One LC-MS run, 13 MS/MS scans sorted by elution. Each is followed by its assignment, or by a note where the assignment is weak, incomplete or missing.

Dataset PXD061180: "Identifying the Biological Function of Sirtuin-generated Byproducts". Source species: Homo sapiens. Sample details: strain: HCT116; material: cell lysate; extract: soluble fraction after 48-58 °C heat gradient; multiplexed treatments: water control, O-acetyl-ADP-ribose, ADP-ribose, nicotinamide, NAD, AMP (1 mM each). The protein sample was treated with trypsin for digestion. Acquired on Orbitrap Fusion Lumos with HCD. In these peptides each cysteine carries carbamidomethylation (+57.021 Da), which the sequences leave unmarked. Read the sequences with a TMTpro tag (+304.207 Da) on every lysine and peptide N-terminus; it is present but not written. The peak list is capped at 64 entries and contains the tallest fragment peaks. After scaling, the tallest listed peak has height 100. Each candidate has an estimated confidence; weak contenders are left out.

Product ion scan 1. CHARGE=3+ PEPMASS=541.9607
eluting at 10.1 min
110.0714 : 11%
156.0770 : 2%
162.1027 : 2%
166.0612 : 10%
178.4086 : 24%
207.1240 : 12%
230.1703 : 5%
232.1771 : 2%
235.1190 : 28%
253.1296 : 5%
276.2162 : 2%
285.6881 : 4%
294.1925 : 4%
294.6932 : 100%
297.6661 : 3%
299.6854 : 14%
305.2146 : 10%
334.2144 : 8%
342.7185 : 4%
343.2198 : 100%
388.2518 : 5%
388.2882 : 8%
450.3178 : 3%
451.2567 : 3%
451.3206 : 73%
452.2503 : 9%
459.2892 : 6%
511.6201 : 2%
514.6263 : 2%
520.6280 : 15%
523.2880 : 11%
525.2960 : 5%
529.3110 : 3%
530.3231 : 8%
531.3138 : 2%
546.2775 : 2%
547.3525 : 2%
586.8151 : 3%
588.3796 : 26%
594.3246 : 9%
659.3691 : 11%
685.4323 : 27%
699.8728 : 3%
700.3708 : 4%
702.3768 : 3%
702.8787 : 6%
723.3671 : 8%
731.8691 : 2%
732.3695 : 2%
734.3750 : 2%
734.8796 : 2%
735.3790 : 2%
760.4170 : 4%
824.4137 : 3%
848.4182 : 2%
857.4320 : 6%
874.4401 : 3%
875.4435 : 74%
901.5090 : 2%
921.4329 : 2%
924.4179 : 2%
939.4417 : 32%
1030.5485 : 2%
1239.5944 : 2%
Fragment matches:
451.32: y1 +K
588.38: y2 +H
294.69: y2++
685.43: y3 +P
343.22: y3++
901.51: y5 +TD
451.26: y5++
1030.55: y6 +E
586.82: y8++ +AA
452.25: b1 +M(ox)
523.29: b2 +A
594.32: b3 +A
723.37: b4 +E
824.41: b5 +T
939.44: b6 +D
459.29: b2-CH4SO
530.32: b3-CH4SO
659.37: b4-CH4SO
760.42: b5-CH4SO
875.44: b6-CH4SO
921.43: b6-H2O
520.63: prec-CH4SO+++
207.12: int PH-CO
235.12: int PH
110.07: H immonium
305.21: intact tag
Top hit: M(ox)AAETDPHK (confidence 0.99)
Calculated mass: 1622.8583 Da | Mass error: +1.2 ppm | From protein: E3 ubiquitin-protein ligase UBR4 (UBR4, Q5T4S7)

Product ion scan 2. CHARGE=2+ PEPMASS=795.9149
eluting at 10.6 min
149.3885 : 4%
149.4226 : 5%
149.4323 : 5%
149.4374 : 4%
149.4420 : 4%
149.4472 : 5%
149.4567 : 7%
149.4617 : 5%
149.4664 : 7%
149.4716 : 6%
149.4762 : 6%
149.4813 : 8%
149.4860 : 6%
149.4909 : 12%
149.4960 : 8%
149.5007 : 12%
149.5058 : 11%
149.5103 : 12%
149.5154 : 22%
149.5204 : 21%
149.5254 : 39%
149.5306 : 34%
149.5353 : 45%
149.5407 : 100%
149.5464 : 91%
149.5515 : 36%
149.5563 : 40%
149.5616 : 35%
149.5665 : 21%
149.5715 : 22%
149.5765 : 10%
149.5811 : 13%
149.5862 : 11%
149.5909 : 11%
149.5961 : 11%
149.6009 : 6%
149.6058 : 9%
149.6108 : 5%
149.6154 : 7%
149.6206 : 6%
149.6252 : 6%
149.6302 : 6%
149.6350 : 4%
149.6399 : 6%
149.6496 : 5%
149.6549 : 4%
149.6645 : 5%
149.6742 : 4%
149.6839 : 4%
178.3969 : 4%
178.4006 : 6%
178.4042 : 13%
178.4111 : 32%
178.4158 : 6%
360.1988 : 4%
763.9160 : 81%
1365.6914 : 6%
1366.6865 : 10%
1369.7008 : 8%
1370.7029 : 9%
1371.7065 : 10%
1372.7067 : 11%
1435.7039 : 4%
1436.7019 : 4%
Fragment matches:
360.20: y3 +QGR
763.92: prec-CH4SO++
Top hit: TAIHEVM(ox)EQGR (confidence 0.60)

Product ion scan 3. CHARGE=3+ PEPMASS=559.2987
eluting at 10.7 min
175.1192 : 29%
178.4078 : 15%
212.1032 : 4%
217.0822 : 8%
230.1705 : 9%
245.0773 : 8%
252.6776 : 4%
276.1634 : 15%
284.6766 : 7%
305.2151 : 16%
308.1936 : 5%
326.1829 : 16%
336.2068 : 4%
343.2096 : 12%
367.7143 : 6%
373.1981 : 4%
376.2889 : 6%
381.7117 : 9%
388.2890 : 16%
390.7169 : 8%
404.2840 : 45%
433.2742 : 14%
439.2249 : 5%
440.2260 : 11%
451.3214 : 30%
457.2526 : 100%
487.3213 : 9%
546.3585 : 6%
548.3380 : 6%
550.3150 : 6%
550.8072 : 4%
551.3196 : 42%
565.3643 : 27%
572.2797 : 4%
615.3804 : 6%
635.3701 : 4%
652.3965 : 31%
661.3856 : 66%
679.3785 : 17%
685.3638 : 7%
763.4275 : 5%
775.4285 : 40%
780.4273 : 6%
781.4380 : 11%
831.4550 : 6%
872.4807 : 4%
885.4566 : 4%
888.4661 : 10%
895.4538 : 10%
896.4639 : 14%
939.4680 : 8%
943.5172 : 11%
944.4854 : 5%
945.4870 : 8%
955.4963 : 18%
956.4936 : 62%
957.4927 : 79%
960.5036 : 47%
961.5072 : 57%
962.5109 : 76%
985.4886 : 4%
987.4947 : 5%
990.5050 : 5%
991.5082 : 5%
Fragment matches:
451.32: y1 +K
565.36: y2 +N
652.40: y3 +S
781.44: y4 +E
896.46: y5 +D
404.28: b1 +V
551.32: b2 +M(ox)
679.38: b3 +Q
780.43: b4 +T
895.45: b5 +D
548.34: y2-NH3
635.37: y3-NH3
763.43: y4-H2O
440.23: y5-NH3++
487.32: b2-CH4SO
615.38: b3-CH4SO
831.46: b5-CH4SO
960.50: b6-CH4SO
376.29: a1
305.22: intact tag
961.51: b6-CH4SO isotope
Top hit: VM(ox)QTDESNK (confidence 0.99)
Calculated mass: 1674.8744 Da | Mass error: -0.1 ppm | From protein: Biorientation of chromosomes in cell division protein 1-like 1 (BOD1L1, Q8NFC6)

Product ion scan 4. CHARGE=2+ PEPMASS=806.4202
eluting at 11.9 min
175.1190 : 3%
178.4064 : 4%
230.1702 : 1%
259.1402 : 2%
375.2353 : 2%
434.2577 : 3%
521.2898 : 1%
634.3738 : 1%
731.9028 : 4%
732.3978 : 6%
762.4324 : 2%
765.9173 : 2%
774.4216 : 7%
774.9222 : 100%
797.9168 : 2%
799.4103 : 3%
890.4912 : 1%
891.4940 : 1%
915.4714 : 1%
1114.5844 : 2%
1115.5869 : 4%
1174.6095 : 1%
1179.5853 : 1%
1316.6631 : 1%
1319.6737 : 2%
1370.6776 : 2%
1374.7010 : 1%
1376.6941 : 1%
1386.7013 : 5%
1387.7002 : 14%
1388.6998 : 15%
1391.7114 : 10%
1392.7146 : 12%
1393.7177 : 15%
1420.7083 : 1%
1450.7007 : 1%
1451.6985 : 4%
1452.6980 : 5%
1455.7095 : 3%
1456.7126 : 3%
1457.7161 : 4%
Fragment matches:
175.12: y1 +R
375.24: y3 +VT
434.26: b1 +E
521.29: b2 +S
634.37: b3 +L
762.43: b4 +Q
890.49: b5 +Q
259.14: y2-NH3
1114.58: y10-CH4SO
1420.71: b10-NH3
774.42: prec-CH4SO++
891.49: b5 isotope
Top hit: ESLQQM(ox)AEVTR (confidence 0.90)
Calculated mass: 1610.8259 Da | Mass error: -0.0 ppm | From protein: Glucosidase 2 subunit beta (PRKCSH, P14314)

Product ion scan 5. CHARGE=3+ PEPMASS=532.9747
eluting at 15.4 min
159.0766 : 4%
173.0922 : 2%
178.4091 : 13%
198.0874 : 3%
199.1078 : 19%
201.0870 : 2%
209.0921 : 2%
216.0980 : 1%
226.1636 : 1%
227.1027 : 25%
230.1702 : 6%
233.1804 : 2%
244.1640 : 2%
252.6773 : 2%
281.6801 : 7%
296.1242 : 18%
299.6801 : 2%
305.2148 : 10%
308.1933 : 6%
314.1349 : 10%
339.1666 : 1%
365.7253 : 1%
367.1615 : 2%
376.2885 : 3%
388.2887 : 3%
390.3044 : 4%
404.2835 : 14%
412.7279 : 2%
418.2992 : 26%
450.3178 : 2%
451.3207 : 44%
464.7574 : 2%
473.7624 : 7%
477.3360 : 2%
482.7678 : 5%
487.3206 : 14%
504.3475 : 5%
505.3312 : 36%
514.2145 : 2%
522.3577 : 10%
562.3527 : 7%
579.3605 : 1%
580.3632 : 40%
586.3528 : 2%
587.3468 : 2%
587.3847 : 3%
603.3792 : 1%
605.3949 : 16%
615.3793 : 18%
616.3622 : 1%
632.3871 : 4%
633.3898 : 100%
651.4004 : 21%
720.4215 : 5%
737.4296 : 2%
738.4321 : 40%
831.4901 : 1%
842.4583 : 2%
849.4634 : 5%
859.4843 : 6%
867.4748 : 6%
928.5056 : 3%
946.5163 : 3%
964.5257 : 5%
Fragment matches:
451.32: y1 +K
226.16: y1++
580.36: y2 +E
651.40: y3 +A
738.43: y4 +S
867.47: y5 +E
964.53: y6 +P
482.77: y6++
418.30: b1 +L
505.33: b2 +S
633.39: b3 +Q
859.48: b5 +PE
946.52: b6 +S
562.35: y2-H2O
281.68: y2-H2O++
720.42: y4-H2O
849.46: y5-H2O
473.76: y6-H2O++
487.32: b2-H2O
615.38: b3-H2O
616.36: b3-NH3
842.46: b5-NH3
928.51: b6-H2O
390.30: a1
477.34: a2
605.39: a3
831.49: a5
159.08: int SA
173.09: int AE-CO
198.09: int SQ-H2O
199.11: int PE-CO
201.09: int AE
209.09: int PE-H2O
216.10: int SQ
227.10: int PE
296.12: int PES-H2O
314.13: int PES
514.21: int PESAE
305.21: intact tag
Top hit: LSQPESAEK (confidence 0.99)
Calculated mass: 1595.9016 Da | Mass error: +0.4 ppm | From protein: Apoptotic chromatin condensation inducer in the nucleus (ACIN1, Q9UKV3)

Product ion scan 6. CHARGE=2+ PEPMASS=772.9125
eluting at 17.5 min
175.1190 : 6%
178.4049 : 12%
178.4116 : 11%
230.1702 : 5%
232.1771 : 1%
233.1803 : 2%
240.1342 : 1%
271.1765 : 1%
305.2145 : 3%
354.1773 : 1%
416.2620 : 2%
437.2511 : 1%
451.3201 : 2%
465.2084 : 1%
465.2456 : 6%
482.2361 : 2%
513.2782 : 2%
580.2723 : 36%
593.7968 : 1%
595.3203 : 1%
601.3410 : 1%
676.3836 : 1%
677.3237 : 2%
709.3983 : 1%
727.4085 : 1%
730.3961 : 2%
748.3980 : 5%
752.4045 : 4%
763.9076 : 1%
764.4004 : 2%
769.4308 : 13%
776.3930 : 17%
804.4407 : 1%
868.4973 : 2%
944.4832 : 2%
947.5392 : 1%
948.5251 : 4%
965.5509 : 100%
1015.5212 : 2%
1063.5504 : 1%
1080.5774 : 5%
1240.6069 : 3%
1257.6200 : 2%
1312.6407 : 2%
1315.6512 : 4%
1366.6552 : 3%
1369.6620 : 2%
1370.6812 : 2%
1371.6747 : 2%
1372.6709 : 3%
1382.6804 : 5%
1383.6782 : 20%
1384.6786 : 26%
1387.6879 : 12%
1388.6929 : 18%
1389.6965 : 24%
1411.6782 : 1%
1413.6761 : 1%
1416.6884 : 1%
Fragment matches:
175.12: y1 +R
416.26: y4 +GAI
601.34: y6 +AN
769.43: y8 +PA
868.50: y9 +V
965.55: y10 +P
1080.58: y11 +D
465.25: b1 +C
580.27: b2 +D
677.32: b3 +P
776.39: b4 +V
944.48: b6 +PA
1015.52: b7 +A
1257.62: b10 +NGA
271.18: y2-NH3
513.28: y5-NH3
752.40: y8-NH3
948.53: y10-NH3
1063.55: y11-NH3
437.25: a1
748.40: a4
763.91: prec-H2O++
764.40: prec-NH3++
240.13: int PAA
354.18: int PAAN
482.24: int PAANGA
305.21: intact tag
Top hit: CDPVPAANGAIR (confidence 0.99)
Calculated mass: 1543.8102 Da | Mass error: +0.2 ppm | From protein: E3 ubiquitin-protein ligase TRIM33 (TRIM33, Q9UPN9)

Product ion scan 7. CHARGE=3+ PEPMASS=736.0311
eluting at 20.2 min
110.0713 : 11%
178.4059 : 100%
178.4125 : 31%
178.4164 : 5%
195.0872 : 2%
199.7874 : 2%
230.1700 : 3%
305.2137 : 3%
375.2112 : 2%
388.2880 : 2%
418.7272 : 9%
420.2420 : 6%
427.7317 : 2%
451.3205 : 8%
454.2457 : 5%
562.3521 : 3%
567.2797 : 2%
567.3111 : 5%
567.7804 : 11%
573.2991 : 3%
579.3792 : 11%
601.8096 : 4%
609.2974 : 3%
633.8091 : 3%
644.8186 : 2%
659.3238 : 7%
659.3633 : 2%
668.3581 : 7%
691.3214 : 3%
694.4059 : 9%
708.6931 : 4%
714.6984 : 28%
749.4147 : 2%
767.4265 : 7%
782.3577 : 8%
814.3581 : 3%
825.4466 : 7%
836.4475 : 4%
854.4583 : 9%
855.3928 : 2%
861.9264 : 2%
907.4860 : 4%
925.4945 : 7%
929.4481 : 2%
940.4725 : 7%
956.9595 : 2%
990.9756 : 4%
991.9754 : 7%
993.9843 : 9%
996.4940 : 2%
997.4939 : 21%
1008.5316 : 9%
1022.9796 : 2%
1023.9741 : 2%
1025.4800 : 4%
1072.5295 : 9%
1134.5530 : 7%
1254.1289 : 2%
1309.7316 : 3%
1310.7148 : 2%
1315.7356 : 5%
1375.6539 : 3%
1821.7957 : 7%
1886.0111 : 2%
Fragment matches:
451.32: y1 +K
579.38: y2 +Q
694.41: y3 +D
825.45: y4 +M
940.47: y5 +D
997.49: y6 +G
1134.55: y7 +H
567.78: y7++
420.24: b1 +D
567.31: b2 +F
668.36: b3 +T
767.43: b4 +V
854.46: b5 +S
925.49: b6 +A
1072.53: b7 +M(ox)
633.81: b9++ +HG
691.32: b10++ +D
814.36: b12++ +MD
562.35: y2-NH3
1375.65: y10-CH4SO
749.41: b4-H2O
836.45: b5-H2O
907.49: b6-H2O
1008.53: b7-CH4SO
714.70: prec-CH4SO+++
110.07: H immonium
305.21: intact tag
Top hit: DFTVSAM(ox)HGDMDQK (confidence 0.99)
Calculated mass: 2205.0691 Da | Mass error: +1.1 ppm | From protein: Eukaryotic initiation factor 4A-I (EIF4A1, P60842)

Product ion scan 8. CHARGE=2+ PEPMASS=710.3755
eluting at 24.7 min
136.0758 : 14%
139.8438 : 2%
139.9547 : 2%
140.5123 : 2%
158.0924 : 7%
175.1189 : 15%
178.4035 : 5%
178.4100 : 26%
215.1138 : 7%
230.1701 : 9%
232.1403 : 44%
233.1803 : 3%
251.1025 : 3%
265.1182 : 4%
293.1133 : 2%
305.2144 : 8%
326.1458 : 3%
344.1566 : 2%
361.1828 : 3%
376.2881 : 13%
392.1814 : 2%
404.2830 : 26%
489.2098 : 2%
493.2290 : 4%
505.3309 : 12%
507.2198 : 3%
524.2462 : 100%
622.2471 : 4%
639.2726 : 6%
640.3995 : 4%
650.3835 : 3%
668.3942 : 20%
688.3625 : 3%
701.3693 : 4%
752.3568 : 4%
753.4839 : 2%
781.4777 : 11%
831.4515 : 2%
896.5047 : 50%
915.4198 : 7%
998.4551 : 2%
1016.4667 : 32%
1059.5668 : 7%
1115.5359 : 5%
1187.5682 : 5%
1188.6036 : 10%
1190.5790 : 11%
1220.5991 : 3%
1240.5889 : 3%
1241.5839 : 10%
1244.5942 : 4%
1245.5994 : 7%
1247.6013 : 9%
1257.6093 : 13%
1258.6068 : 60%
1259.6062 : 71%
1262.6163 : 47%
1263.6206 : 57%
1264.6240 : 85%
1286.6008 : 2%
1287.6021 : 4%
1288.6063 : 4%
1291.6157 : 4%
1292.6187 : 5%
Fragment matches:
175.12: y1 +R
232.14: y2 +G
361.18: y3 +E
524.25: y4 +Y
639.27: y5 +D
752.36: y6 +I
915.42: y7 +Y
1016.47: y8 +T
404.28: b1 +V
505.33: b2 +T
668.39: b3 +Y
781.48: b4 +I
896.50: b5 +D
1059.57: b6 +Y
1188.60: b7 +E
158.09: y1-NH3
215.11: y2-NH3
344.16: y3-NH3
507.22: y4-NH3
622.25: y5-NH3
998.46: y8-H2O
650.38: b3-H2O
376.29: a1
640.40: a3
753.48: a4
701.37: prec-H2O++
265.12: int TY
293.11: int YE
392.18: int YID
493.23: int TYID
136.08: Y immonium
305.21: intact tag
Top hit: VTYIDYEGR (confidence 0.99)
Calculated mass: 1418.7366 Da | Mass error: -0.1 ppm | From protein: Cleavage and polyadenylation specificity factor subunit 2 (CPSF2, Q9P2I0)

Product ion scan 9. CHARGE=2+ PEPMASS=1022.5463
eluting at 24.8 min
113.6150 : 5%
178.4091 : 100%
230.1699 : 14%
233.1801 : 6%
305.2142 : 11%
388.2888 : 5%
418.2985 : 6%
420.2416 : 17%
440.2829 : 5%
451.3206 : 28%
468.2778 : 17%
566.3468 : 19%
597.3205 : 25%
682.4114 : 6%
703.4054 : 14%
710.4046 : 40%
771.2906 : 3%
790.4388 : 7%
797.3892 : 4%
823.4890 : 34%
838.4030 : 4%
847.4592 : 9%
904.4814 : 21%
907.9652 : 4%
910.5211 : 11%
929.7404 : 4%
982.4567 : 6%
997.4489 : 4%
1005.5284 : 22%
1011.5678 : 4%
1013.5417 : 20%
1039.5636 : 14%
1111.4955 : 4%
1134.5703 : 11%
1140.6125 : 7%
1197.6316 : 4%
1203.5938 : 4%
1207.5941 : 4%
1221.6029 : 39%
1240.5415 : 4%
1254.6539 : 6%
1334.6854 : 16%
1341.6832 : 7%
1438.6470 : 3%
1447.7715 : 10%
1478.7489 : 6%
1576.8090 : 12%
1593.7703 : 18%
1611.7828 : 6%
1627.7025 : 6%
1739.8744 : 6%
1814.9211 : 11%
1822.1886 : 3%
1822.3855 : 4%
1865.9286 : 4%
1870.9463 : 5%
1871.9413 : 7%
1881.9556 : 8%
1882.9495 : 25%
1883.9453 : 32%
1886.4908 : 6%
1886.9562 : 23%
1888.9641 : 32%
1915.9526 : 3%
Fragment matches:
451.32: y1 +K
566.35: y2 +D
703.41: y3 +H
790.44: y4 +S
847.46: y5 +G
904.48: y6 +G
1005.53: y7 +T
1134.57: y8 +E
1221.60: y9 +S
1334.69: y10 +I
1447.77: y11 +L
1576.81: y12 +E
468.28: b1 +Y
597.32: b2 +E
710.40: b3 +L
823.49: b4 +I
910.52: b5 +S
1039.56: b6 +E
1140.61: b7 +T
1197.63: b8 +G
1254.65: b9 +G
1341.68: b10 +S
1478.75: b11 +H
1593.77: b12 +D
797.39: b12++
1203.59: y9-H2O
440.28: a1
682.41: a3
1011.57: a6
1013.54: prec-H2O++
305.21: intact tag
Top hit: YELISETGGSHDK (confidence 0.99)
Calculated mass: 2043.0770 Da | Mass error: +0.5 ppm

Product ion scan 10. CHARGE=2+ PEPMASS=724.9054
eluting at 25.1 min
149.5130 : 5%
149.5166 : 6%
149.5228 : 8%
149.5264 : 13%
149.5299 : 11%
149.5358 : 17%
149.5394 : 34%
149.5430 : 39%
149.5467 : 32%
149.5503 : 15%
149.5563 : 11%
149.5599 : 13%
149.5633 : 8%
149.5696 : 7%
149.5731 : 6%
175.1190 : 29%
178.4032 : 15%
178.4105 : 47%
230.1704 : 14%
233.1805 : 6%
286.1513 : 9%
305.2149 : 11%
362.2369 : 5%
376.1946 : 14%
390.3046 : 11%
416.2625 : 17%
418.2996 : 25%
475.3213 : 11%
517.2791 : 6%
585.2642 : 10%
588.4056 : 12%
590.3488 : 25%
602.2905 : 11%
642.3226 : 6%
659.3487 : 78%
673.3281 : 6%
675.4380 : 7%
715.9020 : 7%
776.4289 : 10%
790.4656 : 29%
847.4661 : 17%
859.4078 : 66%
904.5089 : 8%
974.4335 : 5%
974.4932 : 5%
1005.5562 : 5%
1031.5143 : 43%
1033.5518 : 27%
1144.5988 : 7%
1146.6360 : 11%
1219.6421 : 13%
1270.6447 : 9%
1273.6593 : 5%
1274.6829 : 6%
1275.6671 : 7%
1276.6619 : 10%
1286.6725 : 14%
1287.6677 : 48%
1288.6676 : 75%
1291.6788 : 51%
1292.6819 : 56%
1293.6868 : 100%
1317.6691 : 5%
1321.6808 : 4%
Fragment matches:
175.12: y1 +R
416.26: y3 +IQ
659.35: y5 +NE
974.49: y8 +LSD
1031.51: y9 +G
418.30: b1 +L
475.32: b2 +G
588.41: b3 +L
675.44: b4 +S
790.47: b5 +D
904.51: b6 +N
1033.55: b7 +E
1146.64: b8 +I
286.15: y2-NH3
642.32: y5-NH3
390.30: a1
1005.56: a7
715.90: prec-H2O++
305.21: intact tag
Top hit: LGLSDNEIQR (confidence 0.99)
Calculated mass: 1447.7955 Da | Mass error: +0.5 ppm

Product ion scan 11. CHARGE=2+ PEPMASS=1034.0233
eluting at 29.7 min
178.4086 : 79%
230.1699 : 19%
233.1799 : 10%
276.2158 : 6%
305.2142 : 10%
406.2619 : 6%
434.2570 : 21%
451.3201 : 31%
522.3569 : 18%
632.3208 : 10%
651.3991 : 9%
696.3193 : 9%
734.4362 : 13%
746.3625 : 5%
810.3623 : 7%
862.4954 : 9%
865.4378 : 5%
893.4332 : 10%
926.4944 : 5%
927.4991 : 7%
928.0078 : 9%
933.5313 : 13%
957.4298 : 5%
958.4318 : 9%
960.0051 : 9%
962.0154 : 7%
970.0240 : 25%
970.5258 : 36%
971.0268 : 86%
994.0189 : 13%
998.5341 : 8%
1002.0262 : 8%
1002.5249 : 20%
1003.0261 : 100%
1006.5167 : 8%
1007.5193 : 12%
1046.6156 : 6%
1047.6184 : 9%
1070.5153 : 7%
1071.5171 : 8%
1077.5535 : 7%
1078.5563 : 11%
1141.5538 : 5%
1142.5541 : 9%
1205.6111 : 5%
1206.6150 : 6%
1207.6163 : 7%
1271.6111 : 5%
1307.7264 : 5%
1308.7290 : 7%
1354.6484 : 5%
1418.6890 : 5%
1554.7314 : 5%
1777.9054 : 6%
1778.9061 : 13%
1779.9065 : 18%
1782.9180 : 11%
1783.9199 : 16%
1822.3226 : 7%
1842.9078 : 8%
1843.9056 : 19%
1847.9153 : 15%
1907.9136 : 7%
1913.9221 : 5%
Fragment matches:
451.32: y1 +K
522.36: y2 +A
651.40: y3 +E
926.49: y5 +QM(ox)
434.26: b1 +E
696.32: b3 +M(ox)D
810.36: b4 +N
957.43: b5 +F
1070.52: b6 +L
1141.55: b7 +A
734.44: y4-CH4SO
862.50: y5-CH4SO
933.53: y6-CH4SO
1046.62: y7-CH4SO
1307.73: y9-CH4SO
632.32: b3-CH4SO
746.36: b4-CH4SO
893.43: b5-CH4SO
1006.52: b6-CH4SO
1077.55: b7-CH4SO
1205.61: b8-CH4SO
406.26: a1
1002.03: prec-CH4SO++
305.21: intact tag
1071.52: b6 isotope
1206.62: b8-CH4SO isotope
1207.62: b8-CH4SO 2nd isotope
1308.73: y9-CH4SO isotope
Top hit: EM(ox)DNFLAQM(ox)EAK (confidence 0.90)
Calculated mass: 2066.0310 Da | Mass error: +0.5 ppm | From protein: DnaJ homolog subfamily C member 9 (DNAJC9, Q8WXX5)

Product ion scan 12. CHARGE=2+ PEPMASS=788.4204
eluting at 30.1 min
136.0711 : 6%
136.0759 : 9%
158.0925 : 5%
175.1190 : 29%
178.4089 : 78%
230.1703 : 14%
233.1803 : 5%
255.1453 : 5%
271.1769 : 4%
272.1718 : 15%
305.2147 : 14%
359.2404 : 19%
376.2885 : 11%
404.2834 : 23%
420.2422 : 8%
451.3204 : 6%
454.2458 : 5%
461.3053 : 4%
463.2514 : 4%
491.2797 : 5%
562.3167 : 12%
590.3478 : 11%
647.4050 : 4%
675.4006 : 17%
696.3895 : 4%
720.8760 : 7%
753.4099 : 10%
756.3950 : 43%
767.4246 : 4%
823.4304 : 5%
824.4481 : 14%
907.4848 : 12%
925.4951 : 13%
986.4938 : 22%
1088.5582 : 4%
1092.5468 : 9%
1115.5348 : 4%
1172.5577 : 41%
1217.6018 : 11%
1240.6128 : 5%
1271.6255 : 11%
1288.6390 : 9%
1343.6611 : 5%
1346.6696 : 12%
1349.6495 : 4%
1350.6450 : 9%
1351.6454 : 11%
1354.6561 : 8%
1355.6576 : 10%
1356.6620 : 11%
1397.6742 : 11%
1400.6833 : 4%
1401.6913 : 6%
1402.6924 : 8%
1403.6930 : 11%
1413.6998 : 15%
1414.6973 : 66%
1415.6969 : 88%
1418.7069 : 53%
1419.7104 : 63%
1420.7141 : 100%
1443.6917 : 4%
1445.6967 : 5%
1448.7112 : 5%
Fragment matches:
175.12: y1 +R
359.24: y3 +AI
823.43: y7
986.49: y8 +Y
1115.53: y9 +E
1172.56: y10 +G
404.28: b1 +V
461.31: b2 +G
590.35: b3 +E
753.41: b4 +Y
824.45: b5 +A
925.50: b6 +T
1088.56: b7 +Y
1217.60: b8 +E
1288.64: b9 +A
158.09: y1-NH3
271.18: y2-NH3
907.48: b6-H2O
376.29: a1
136.08: Y immonium
305.21: intact tag
Top hit: VGEYATYEAIR (confidence 0.99)
Calculated mass: 1574.8265 Da | Mass error: -0.2 ppm | From protein: Matrix metalloproteinase-14 (MMP14, P50281)

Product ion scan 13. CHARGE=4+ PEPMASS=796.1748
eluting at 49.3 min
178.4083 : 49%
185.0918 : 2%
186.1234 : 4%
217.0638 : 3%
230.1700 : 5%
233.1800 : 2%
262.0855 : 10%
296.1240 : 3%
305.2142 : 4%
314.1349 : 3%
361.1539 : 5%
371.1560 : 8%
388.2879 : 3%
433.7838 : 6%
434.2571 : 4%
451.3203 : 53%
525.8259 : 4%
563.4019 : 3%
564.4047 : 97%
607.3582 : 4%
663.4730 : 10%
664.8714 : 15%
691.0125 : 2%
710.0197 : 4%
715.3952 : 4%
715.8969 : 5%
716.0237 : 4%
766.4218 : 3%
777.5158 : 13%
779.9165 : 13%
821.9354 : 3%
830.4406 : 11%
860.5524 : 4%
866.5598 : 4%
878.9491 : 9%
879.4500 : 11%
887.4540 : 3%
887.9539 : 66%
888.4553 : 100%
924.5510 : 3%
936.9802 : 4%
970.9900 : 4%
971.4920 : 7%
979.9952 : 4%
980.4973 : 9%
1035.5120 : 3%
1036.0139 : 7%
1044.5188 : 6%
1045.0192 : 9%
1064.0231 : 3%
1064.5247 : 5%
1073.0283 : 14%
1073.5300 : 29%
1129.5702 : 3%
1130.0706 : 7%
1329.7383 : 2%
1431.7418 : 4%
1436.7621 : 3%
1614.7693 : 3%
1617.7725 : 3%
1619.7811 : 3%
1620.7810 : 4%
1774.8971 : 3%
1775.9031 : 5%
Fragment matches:
451.32: y1 +K
564.40: y2 +L
663.47: y3 +V
777.52: y4 +N
924.55: y5 +M(ox)
434.26: b1 +E
866.56: b2 +K
433.78: b2++
525.83: b4++ +PS
607.36: b5++ +Y
664.87: b6++ +D
715.40: b7++ +T
779.92: b8++ +E
830.44: b9++ +T
1774.90: b10 +D
887.95: b10++
980.00: b12++ +PS
1044.52: b13++ +E
1073.03: b14++ +G
1129.57: b15++ +L
860.55: y5-CH4SO
878.95: b10-H2O++
970.99: b12-H2O++
971.49: b12-NH3++
1035.51: b13-H2O++
1036.01: b13-NH3++
1064.02: b14-H2O++
1064.52: b14-NH3++
185.09: int PS
262.09: int M(ox)N
296.12: int TDP-H2O
314.13: int TDP
361.15: int M(ox)NV
371.16: int PSEG
305.21: intact tag
715.90: b7++ isotope
879.45: b10-H2O++ isotope
888.46: b10++ isotope
980.50: b12++ isotope
1045.02: b13++ isotope
1073.53: b14++ isotope
1130.07: b15++ isotope
1775.90: b10 isotope
Top hit: EKPSYDTETDPSEGLM(ox)NVLK (confidence 0.99)
Calculated mass: 3180.6682 Da | Mass error: +0.6 ppm | From protein: Calcyclin-binding protein (CACYBP, Q9HB71)